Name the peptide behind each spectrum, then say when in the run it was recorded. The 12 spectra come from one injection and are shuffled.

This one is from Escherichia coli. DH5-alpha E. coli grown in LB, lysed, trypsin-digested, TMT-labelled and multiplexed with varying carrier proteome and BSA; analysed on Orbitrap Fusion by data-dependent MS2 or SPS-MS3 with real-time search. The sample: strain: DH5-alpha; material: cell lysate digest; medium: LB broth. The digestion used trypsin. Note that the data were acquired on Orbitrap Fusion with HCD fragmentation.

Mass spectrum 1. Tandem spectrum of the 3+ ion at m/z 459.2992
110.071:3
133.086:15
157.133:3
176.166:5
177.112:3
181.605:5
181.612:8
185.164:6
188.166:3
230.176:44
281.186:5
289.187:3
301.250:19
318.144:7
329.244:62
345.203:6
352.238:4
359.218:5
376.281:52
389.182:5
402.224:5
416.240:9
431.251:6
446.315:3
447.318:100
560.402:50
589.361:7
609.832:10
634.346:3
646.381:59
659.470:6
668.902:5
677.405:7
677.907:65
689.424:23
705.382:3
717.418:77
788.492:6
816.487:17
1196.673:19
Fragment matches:
376.28	y(1) +K[TMT6plex]
447.32	y(2) +A
560.40	y(3) +L
659.47	y(4) +V
329.24	b(1) +[TMT6plex]-V
589.36	b(3) +PY
646.38	b(4) +G
717.42	b(5) +A
816.49	b(6) +V
301.25	a(1)
689.42	a(5)
788.49	a(6)
Proposed peptide: [TMT6plex]-VPYGAVLAK[TMT6plex], 0.99
Recorded at 36.9 min

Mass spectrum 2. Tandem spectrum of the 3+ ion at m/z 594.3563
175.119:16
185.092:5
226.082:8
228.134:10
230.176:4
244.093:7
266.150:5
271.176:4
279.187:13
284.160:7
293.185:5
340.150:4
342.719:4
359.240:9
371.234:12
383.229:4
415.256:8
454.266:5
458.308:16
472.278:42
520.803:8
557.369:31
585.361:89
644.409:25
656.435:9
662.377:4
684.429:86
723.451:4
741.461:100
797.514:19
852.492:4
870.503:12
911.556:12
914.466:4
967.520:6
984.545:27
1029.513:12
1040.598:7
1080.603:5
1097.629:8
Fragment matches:
175.12	y(1) +R
359.24	y(3) +AI
458.31	y(4) +V
557.37	y(5) +V
279.19	y(5)++
644.41	y(6) +S
741.46	y(7) +P
371.23	y(7)++
870.50	y(8) +E
984.55	y(9) +N
1097.63	y(10) +L
415.26	b(2) +[TMT6plex]-GQ
472.28	b(3) +G
585.36	b(4) +I
684.43	b(5) +V
797.51	b(6) +L
911.56	b(7) +N
1040.60	b(8) +E
271.18	y(2)-NH3
723.45	y(7)-H2O
852.49	y(8)-H2O
967.52	y(9)-NH3
1080.60	y(10)-NH3
454.27	b(3)-H2O
185.09	internal PS
226.08	internal NE-H2O
228.13	internal LN
244.09	internal NE
266.15	internal PSV-H2O
284.16	internal PSV
383.23	internal PSVV
Proposed peptide: [TMT6plex]-GQGIVLNEPSVVAIR, 0.99
Recorded at 55.3 min

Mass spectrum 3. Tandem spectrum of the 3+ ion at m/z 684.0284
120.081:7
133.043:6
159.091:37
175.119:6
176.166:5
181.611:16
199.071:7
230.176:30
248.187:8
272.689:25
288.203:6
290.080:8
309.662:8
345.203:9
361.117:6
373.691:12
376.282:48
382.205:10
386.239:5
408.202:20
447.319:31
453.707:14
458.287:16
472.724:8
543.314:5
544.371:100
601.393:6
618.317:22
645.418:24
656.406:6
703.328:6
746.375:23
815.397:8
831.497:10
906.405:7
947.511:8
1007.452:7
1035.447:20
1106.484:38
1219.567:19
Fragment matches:
376.28	y(1) +K[TMT6plex]
447.32	y(2) +A
544.37	y(3) +P
272.69	y(3)++
645.42	y(4) +T
831.50	y(5) +W
345.20	b(1) +[TMT6plex]-D
458.29	b(2) +I
618.32	b(3) +C[Carbamidomethyl]
746.38	b(4) +Q
906.41	b(5) +C[Carbamidomethyl]
1035.45	b(6) +E
1106.48	b(7) +A
1219.57	b(8) +L
1007.45	a(6)
290.08	internal C[Carbamidomethyl]E
133.04	immonium C(cam)
159.09	immonium W
Proposed peptide: [TMT6plex]-DIC[Carbamidomethyl]QC[Carbamidomethyl]EALWTPAK[TMT6plex], 0.99
Recorded at 46.3 min

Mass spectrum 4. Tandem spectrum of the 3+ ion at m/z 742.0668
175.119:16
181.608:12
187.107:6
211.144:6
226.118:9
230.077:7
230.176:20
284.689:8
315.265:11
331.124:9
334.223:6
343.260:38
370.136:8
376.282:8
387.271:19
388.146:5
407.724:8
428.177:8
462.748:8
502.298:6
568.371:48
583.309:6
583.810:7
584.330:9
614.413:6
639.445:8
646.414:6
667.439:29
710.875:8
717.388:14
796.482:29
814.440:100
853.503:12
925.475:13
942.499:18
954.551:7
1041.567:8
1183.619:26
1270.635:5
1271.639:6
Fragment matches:
175.12	y(1) +R
387.27	y(3) +LV
502.30	y(4) +D
717.39	y(6) +SQ
814.44	y(7) +P
407.72	y(7)++
942.50	y(8) +Q
1041.57	y(9) +V
1270.64	y(12) +GGD
667.44	b(4)
796.48	b(5) +E
853.50	b(6) +G
954.55	b(7) +T
1183.62	b(10) +GGD
925.48	y(8)-NH3
462.75	y(8)-H2O++
226.12	internal PQ
230.08	internal GGD
331.12	internal SQD
428.18	internal PSQD
1271.64	y(12) 13C
Proposed peptide: [TMT6plex]-LPQVEGTGGDVQPSQDLVR, 0.99
Recorded at 33.7 min

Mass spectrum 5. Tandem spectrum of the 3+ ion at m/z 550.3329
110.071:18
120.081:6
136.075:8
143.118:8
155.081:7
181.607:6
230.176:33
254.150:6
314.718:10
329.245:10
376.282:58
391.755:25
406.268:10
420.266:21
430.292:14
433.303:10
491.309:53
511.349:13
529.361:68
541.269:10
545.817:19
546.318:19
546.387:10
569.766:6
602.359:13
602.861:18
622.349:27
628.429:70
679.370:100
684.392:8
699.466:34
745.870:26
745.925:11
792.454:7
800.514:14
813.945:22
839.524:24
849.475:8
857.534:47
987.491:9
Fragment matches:
376.28	y(1) +K[TMT6plex]
491.31	y(2) +D
622.35	y(3) +M
679.37	y(4) +G
792.45	y(5) +I
849.48	y(6) +G
329.25	b(1) +[TMT6plex]-V
430.29	b(2) +T
529.36	b(3) +V
628.43	b(4) +V
699.47	b(5) +A
800.51	b(6) +T
857.53	b(7) +G
511.35	b(3)-H2O
839.52	b(7)-H2O
Proposed peptide: [TMT6plex]-VTVVATGIGMDK[TMT6plex], 0.99
Recorded at 47.2 min

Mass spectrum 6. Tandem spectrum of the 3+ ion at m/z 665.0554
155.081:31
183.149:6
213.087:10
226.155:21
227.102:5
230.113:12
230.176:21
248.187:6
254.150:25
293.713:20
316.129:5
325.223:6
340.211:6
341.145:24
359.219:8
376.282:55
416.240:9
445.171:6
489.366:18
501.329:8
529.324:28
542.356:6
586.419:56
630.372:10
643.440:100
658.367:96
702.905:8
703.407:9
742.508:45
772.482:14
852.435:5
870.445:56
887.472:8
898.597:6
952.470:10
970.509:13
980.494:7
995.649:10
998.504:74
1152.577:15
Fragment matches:
376.28	y(1) +K[TMT6plex]
489.37	y(2) +I
586.42	y(3) +P
293.71	y(3)++
643.44	y(4) +G
742.51	y(5) +V
898.60	y(7) +GV
995.65	y(8) +P
359.22	b(1) +[TMT6plex]-E
416.24	b(2) +G
529.32	b(3) +I
658.37	b(4) +E
870.45	b(6) +PD
998.50	b(7) +Q
1152.58	b(9) +PG
852.44	b(6)-H2O
980.49	b(7)-H2O
501.33	a(3)
630.37	a(4)
970.51	a(7)
155.08	internal PG
213.09	internal PD
227.10	internal EP
254.15	internal PGV
Proposed peptide: [TMT6plex]-EGIEPDQPGVVGPIK[TMT6plex], 0.99
Recorded at 32.4 min

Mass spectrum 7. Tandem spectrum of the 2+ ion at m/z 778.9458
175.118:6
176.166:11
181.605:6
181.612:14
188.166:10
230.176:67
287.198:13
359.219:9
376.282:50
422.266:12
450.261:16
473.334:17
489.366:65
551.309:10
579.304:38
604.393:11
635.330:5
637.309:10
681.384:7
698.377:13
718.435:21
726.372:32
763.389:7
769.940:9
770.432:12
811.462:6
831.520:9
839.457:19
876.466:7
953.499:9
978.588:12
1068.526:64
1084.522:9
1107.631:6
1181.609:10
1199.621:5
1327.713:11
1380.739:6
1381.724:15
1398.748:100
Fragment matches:
376.28	y(1) +K[TMT6plex]
489.37	y(2) +I
604.39	y(3) +D
718.44	y(4) +N
831.52	y(5) +I
978.59	y(6) +F
1107.63	y(7) +E
287.20	b(1) +[TMT6plex]-G
450.26	b(2) +Y
579.30	b(3) +E
726.37	b(4) +F
839.46	b(5) +I
953.50	b(6) +N
1068.53	b(7) +D
1181.61	b(8) +I
422.27	a(2)
551.31	a(3)
698.38	a(4)
811.46	a(5)
769.94	prec-H2O++
770.43	prec-NH3++
Proposed peptide: [TMT6plex]-GYEFINDIK[TMT6plex], 0.99
Recorded at 51.4 min

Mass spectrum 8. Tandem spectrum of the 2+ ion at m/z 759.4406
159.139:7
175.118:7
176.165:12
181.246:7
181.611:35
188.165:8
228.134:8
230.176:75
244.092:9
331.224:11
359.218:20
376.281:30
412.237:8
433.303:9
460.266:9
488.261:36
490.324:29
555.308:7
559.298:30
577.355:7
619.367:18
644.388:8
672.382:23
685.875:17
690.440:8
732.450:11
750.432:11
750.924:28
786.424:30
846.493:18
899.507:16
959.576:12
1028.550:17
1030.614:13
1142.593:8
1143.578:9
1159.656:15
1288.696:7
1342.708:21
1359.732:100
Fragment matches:
376.28	y(1) +K[TMT6plex]
490.32	y(2) +N
619.37	y(3) +E
732.45	y(4) +L
846.49	y(5) +N
959.58	y(6) +L
1030.61	y(7) +A
1159.66	y(8) +E
359.22	b(1) +[TMT6plex]-E
488.26	b(2) +E
559.30	b(3) +A
672.38	b(4) +L
786.42	b(5) +N
899.51	b(6) +L
1028.55	b(7) +E
1142.59	b(8) +N
331.22	a(1)
460.27	a(2)
644.39	a(4)
750.43	prec-H2O++
750.92	prec-NH3++
228.13	internal LN
244.09	internal EN
Proposed peptide: [TMT6plex]-EEALNLENK[TMT6plex], 0.99
Recorded at 13.6 min

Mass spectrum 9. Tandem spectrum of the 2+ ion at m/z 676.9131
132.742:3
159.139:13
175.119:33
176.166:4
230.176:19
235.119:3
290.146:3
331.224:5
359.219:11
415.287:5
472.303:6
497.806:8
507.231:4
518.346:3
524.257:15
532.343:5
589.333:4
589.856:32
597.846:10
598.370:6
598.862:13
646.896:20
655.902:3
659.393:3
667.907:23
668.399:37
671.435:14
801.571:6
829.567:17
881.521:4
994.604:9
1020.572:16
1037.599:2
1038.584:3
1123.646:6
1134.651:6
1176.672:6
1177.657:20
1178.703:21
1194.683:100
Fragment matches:
175.12	y(1) +R
290.15	y(2) +D
524.26	y(4) +PH
881.52	y(5) +K[TMT6plex]
994.60	y(6) +L
497.81	y(6)++
359.22	b(1) +[TMT6plex]-E
472.30	b(2) +L
829.57	b(3) +K[TMT6plex]
532.34	b(5)++ +PH
1178.70	b(6) +D
589.86	b(6)++
507.23	y(4)-NH3
331.22	a(1)
801.57	a(3)
667.91	prec-H2O++
668.40	prec-NH3++
235.12	internal PH
Proposed peptide: [TMT6plex]-ELK[TMT6plex]PHDR, 0.95
Recorded at 4.3 min

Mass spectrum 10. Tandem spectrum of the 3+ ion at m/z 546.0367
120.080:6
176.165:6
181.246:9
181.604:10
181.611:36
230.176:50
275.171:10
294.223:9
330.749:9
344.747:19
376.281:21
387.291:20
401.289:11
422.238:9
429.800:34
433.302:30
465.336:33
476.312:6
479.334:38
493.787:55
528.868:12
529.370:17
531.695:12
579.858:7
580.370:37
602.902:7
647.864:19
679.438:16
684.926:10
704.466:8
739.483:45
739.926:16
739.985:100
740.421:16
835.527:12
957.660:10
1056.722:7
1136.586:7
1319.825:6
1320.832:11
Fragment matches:
376.28	y(1) +K[TMT6plex]
433.30	y(2) +G
580.37	y(3) +F
679.44	y(4) +V
835.53	y(6) +GV
294.22	b(1)++ +[TMT6plex]-K[TMT6plex]
344.75	b(2)++ +T
401.29	b(3)++ +I
429.80	b(4)++ +G
957.66	b(5) +V
479.33	b(5)++
1056.72	b(6) +V
528.87	b(6)++
120.08	immonium F
Proposed peptide: [TMT6plex]-K[TMT6plex]TIGVVFGK[TMT6plex], 0.99
Recorded at 33.3 min

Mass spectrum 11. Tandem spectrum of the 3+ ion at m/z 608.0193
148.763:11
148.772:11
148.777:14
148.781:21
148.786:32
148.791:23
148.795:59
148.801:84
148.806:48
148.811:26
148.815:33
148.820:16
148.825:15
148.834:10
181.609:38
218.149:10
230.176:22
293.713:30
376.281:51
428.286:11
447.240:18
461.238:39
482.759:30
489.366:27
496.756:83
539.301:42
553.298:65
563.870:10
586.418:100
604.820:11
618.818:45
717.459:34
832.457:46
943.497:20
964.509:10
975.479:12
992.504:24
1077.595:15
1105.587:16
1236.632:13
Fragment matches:
376.28	y(1) +K[TMT6plex]
489.37	y(2) +L
586.42	y(3) +P
293.71	y(3)++
717.46	y(4) +M
461.24	b(5)++
992.50	b(6) +A
496.76	b(6)++
1105.59	b(7) +I
553.30	b(7)++
1236.63	b(8) +M
618.82	b(8)++
975.48	b(6)-NH3
964.51	a(6)
1077.60	a(7)
Proposed peptide: [TMT6plex]-DREYQAIMPLK[TMT6plex], 0.99
Recorded at 23.9 min

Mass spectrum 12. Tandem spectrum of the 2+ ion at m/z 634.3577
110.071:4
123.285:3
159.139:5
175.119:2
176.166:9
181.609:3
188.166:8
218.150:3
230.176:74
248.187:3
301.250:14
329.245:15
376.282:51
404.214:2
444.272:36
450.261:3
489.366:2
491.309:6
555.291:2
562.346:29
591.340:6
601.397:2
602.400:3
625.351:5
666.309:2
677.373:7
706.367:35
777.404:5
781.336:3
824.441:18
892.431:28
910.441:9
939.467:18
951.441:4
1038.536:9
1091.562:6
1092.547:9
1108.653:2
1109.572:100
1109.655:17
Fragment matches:
376.28	y(1) +K[TMT6plex]
491.31	y(2) +D
562.35	y(3) +A
677.37	y(4) +D
824.44	y(5) +F
939.47	y(6) +D
329.25	b(1) +[TMT6plex]-V
444.27	b(2) +D
591.34	b(3) +F
706.37	b(4) +D
777.40	b(5) +A
892.43	b(6) +D
404.21	y(5)-NH3++
301.25	a(1)
625.35	prec-H2O++
Proposed peptide: [TMT6plex]-VDFDADK[TMT6plex], 0.99
Recorded at 12.8 min